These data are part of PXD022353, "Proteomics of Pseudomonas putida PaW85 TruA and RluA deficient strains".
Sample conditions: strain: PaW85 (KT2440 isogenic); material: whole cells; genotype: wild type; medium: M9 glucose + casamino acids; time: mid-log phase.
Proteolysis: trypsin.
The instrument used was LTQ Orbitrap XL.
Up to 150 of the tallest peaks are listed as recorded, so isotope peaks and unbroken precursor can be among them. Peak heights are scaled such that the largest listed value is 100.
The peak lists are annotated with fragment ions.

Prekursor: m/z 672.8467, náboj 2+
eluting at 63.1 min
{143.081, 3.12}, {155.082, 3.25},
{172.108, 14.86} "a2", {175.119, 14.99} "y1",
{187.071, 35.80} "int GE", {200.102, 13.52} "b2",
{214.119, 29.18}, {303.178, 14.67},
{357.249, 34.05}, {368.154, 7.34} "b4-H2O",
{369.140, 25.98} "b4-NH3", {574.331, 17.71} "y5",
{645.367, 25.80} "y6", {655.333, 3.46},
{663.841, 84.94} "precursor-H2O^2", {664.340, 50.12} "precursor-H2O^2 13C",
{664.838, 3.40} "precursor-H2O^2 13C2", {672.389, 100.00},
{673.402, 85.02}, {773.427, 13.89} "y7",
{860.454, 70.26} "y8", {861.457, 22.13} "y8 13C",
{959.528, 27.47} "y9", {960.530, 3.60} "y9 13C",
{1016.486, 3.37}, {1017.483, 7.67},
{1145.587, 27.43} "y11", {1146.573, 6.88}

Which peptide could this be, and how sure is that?
QAGEVSQASAQLR (confident)

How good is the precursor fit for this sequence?
The expected m/z is 672.8469, making the error -0.4 ppm.

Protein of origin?
Metalloprotease TldD/E C-terminal domain-containing protein (PP_4950, Q88D77), residues 43 to 55.

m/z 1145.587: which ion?
m/z 1145.587 is assigned as y11, that is, the last 11 residues (GEVSQASAQLR), charge 1+.

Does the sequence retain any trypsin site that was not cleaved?
None present.